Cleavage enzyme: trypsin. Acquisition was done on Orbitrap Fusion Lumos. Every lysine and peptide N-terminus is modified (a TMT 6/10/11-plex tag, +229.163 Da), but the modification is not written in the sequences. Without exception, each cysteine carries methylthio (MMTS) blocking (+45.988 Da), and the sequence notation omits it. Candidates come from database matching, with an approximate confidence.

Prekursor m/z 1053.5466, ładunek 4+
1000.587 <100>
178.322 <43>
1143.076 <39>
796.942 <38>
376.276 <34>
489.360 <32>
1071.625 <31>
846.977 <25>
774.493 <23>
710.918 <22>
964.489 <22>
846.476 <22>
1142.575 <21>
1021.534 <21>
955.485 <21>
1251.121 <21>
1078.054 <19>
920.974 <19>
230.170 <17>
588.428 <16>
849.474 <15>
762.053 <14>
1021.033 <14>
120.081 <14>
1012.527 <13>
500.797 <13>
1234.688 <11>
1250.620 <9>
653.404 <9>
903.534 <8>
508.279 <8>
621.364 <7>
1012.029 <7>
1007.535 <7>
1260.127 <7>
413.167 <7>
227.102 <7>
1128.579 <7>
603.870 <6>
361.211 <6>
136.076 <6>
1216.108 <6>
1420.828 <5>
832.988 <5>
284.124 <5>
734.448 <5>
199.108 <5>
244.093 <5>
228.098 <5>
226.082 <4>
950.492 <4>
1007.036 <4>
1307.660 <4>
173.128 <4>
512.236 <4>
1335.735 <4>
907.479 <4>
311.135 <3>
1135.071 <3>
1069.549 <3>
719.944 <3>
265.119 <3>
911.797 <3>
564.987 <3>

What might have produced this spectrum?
{"MFIIDKVDGDVCSLNEFSITGSTYAPEGEVLK": "99%"}

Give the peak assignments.
1000.59 (y7), 1143.08 (b16^2 isotope), 796.94 (b10^2), 376.28 (y1), 489.36 (y2), 1071.63 (y8), 846.98 (b11^2 isotope), 774.49 (y5), 710.92 (b8^2), 964.49 (b13^2), 846.48 (b11^2), 1142.58 (b16^2), 1021.53 (b14^2 isotope), 955.49 (b13-H2O^2), 1251.12 (b18-NH3^2), 1078.05 (b15^2), 920.97 (b12^2), 230.17 (whole tag), 588.43 (y3), 849.47 (b5), 1021.03 (b14^2), 120.08 (F immonium), 1012.53 (b14-NH3^2), 500.80 (y7^2), 1234.69 (y9), 1250.62 (b18-H2O^2), 653.40 (b7^2), 903.53 (y6), 508.28 (b2), 621.36 (b3), 1012.03 (b14-H2O^2), 413.17 (internal PEGE), 227.10 (internal PE), 603.87 (b6^2), 361.21 (b1), 136.08 (Y immonium), 1216.11 (b17^2), 1420.83 (b8), 284.12 (internal PEG), 734.45 (b4), 199.11 (internal PE-CO), 244.09 (internal NE), 226.08 (internal NE-H2O), 1307.66 (b19-NH3^2), 512.24 (internal PEGEV), 1335.74 (y10), 1069.55 (b15-NH3^2), 265.12 (internal TY)

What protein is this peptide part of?
Sarcoplasmic/endoplasmic reticulum calcium ATPase 1 (Atp2a1, Q8R429), residues 366 to 397.

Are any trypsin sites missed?
The missed-cleavage count is 1, with no cut after K6.

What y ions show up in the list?
y1, y2, y3, y5, y6, y7, y8, y9 and y10.

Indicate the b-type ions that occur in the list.
b1, b2, b3, b4, b5, b6, b7, b8, b10, b11, b12, b13, b14, b15, b16 and b17.